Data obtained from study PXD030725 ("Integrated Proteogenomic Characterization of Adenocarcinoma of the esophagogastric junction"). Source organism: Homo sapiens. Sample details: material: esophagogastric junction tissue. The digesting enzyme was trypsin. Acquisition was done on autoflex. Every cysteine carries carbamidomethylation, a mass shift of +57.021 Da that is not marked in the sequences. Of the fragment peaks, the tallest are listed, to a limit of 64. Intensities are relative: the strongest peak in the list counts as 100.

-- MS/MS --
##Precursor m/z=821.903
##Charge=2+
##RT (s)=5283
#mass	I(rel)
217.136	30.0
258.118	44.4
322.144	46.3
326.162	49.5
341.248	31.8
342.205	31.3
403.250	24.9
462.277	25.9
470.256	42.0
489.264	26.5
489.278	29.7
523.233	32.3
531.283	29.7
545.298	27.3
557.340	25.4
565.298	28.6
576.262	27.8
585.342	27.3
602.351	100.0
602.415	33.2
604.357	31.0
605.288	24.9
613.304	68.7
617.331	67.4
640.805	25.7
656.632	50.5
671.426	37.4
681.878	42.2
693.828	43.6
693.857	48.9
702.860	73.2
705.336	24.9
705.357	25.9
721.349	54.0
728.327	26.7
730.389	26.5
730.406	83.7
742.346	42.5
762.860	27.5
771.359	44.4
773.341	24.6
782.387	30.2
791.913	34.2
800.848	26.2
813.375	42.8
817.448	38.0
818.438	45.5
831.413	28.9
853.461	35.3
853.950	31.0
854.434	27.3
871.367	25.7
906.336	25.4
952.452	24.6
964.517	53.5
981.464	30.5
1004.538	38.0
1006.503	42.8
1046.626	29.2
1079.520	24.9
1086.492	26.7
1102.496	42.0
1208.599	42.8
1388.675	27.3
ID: IVEFLQSFDEITAM
Reliability: high, 99%
Mods: none | Matched intensity: 19% | Cleavages seen: 9 of 13 | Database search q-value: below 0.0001 | Protein: Sarcoplasmic/endoplasmic reticulum calcium ATPase 2 (ATP2A2, P16615) | Location: 686-699 | Taxon: Homo sapiens | Observed mass: 1641.791 Da | Specificity: one end was not made by the enzyme | Order not fixed by the main ion series: I1-E3, T12-M14
Annotation:
- y3, 322.144
- b3, 342.205
- b4, 489.264
- b5, 602.351
- b6, 730.406
- b7, 817.448
- b8, 964.517
- b9, 1079.520
- b10, 1208.599